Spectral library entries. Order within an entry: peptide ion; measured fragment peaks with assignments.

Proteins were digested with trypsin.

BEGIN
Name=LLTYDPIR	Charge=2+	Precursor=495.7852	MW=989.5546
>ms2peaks
764.392 999 (y6)
288.203 606 (y2)
129.102 544
199.180 500 (a2)
403.184 305
500.281 303 (y4)
136.076 254 (imm(Y))
120.080 240
877.473 219 (y7)
663.347 208 (y5)
431.191 203
449.214 203
227.175 169 (b2)
477.240 149
147.105 134
387.180 107
143.070 106
110.071 105
779.368 100
218.150 95
385.164 91
825.421 88
405.193 86
237.124 85
483.258 84 (y4-NH3)
421.187 83
175.113 82
612.310 82
357.171 80
423.201 70
468.243 68
375.181 68
187.144 65
459.232 63
156.150 61
269.151 60
832.437 60
233.143 55
487.755 55
719.361 54
END
Match probability: 0.95

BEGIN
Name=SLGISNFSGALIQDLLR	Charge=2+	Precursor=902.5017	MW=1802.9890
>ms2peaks
1085.631 999 (y10)
1433.775 785 (y13)
998.599 511 (y9)
1232.700 444 (y11)
258.145 433 (b3)
1346.743 353 (y12)
870.542 247 (y7)
757.456 230 (y6)
644.372 206 (y5)
201.121 163 (b2)
173.128 148 (a2)
401.280 134
143.118 129 (int LG-CO)
941.578 129 (y8)
343.234 128 (a4)
175.119 87 (y1)
1415.756 83 (y13-H2O)
516.314 72 (y4)
1603.881 55 (y15)
424.186 54
371.229 54 (b4)
537.267 50
519.257 45
288.203 40 (y2)
719.367 37 (b7)
555.275 36 (b6-NH3)
1067.611 36 (y10-H2O)
171.113 36 (int LG)
571.256 32
458.235 31
1329.720 31 (y12-NH3)
349.150 31 (int SNF)
240.134 27 (b3-H2O)
327.166 27
120.081 24 (imm(F))
674.347 23
684.339 22
300.155 16
262.117 13 (int NF)
END
Match probability: 0.99

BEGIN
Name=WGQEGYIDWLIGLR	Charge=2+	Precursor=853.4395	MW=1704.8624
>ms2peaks
1205.668 999 (y10)
985.583 697 (y8)
872.500 643 (y7)
757.473 612 (y6)
1334.709 595 (y11)
159.091 508 (imm(W))
1148.645 334 (y9)
345.222 310 (y3)
1519.786 294 (y13)
101.070 214 (imm(Q))
120.080 206
136.075 201 (imm(Y))
458.309 194 (y4)
372.166 175 (b3)
571.394 175 (y5)
1444.758 153 (y12-H2O)
175.119 150 (y1)
259.129 145
355.139 121 (b3-NH3)
170.061 114
244.112 97 (b2)
1316.703 90 (y11-H2O)
230.109 90
1462.782 88 (y12)
484.180 81 (b4-NH3)
213.103 78
227.082 73
258.108 65 (int QE)
1688.850 60
789.373 57
187.105 57
315.130 57 (int GQE)
978.471 56
147.103 56
1501.767 54 (y13-H2O)
521.260 52
501.208 48 (b4)
1376.610 48
132.080 46
439.169 46
END
Match probability: 0.99